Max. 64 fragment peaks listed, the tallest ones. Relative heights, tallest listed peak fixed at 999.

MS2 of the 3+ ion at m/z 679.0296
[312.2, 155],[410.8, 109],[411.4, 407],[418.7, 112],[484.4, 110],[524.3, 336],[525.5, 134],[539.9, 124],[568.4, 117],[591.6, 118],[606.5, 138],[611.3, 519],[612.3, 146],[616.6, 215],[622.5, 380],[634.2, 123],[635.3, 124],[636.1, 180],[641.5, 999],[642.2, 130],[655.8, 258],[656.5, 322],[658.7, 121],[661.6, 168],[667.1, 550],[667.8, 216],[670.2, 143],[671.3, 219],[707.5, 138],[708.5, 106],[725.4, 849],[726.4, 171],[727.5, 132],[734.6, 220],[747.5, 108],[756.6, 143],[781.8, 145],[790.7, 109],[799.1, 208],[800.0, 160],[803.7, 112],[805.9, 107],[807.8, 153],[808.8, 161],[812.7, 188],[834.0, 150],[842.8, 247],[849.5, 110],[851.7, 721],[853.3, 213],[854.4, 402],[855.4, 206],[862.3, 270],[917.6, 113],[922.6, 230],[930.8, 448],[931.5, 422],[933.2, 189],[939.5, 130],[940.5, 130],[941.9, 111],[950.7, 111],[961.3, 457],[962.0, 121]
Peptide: IGYSFKKDEIENSIVHR
Match confidence: confident
PTMs: none; Formula: C91H143N25O28; Calculated monoisotopic mass: 2034.0534 Da; Mass error: +6.6 ppm; Protein match: U3 small nucleolar RNA-associated protein 6 homolog (UTP6, Q9NYH9); Neutral mass: 2034.067 Da
Explained peaks:
mz,ion
312.2,y2
411.4,y3
484.4,y8^2
524.3,y4
606.5,y10^2
611.3,y5
612.3,y5 M+1
622.5,y15^3
641.5,y16^3
655.8,b11^2
670.2,y11^2
725.4,y6
726.4,y6 M+1
734.6,y12^2
756.6,b13^2
807.8,y13^2
851.7,y14^2
854.4,y7
855.4,y7 M+1
930.8,b16^2
933.2,y15^2
939.5,b8
961.3,y16^2

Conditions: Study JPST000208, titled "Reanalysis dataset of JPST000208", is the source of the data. The sample comes from Homo sapiens. Recorded for this sample: material: cultured cells; health: colorectal cancer; mixed cell lines: SW480 (non-metastatic) and SW620 (metastatic). Proteolysis was carried out with trypsin. MS/MS acquired on LTQ Orbitrap Velos. Fragment masses are of low resolution, good to about 0.5 m/z.